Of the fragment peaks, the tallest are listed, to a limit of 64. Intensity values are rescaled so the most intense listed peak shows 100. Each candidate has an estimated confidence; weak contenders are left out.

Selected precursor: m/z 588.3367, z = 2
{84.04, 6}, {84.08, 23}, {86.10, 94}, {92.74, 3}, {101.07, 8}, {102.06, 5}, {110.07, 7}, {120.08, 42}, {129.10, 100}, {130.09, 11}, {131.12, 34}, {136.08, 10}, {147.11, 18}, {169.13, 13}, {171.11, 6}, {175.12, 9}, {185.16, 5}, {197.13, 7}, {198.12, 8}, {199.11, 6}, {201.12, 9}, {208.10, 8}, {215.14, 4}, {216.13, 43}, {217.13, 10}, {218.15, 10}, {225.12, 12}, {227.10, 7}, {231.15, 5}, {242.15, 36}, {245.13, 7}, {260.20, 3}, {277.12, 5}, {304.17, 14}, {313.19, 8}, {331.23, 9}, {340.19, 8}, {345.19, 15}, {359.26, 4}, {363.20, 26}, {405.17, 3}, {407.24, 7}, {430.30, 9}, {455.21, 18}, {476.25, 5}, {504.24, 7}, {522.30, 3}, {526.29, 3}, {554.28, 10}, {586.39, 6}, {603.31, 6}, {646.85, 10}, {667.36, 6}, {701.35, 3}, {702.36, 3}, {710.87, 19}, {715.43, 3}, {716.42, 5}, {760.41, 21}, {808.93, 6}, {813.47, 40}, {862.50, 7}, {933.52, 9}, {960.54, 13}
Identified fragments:
147.11: y1 +K
260.20: y2 +L
359.26: y3 +V
716.42: y6 +ELD
813.47: y7 +P
407.24: y7++
960.54: y8 +F
216.13: b2 +SK
363.20: b3 +F
129.10: y1-H2O
130.09: y1-NH3
198.12: b2-H2O
199.11: b2-NH3
345.19: b3-H2O
340.19: internal PEL
455.21: internal PELD
554.28: internal PELDV
667.36: internal PELDVL
84.04: immonium E-H2O
84.08: immonium K-NH3
86.10: immonium L/I
102.06: immonium E
120.08: immonium F
Rank 1: SKFPELDVLK, 0.99
Modifications: none
Molecular formula: C55H90N12O16
Matched intensity: 58%
Observed mass: 1174.659 Da
Looks chimeric with: LQAFEGVVIAK, 2+, precursor 587.85. Ions: y2 218.15, b2 242.15, b3 313.19, y3 331.23, y4 430.30, y6 586.39, y7 715.43, y8 862.50

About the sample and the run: Digestion enzyme: trypsin. These spectra were measured on Q Exactive.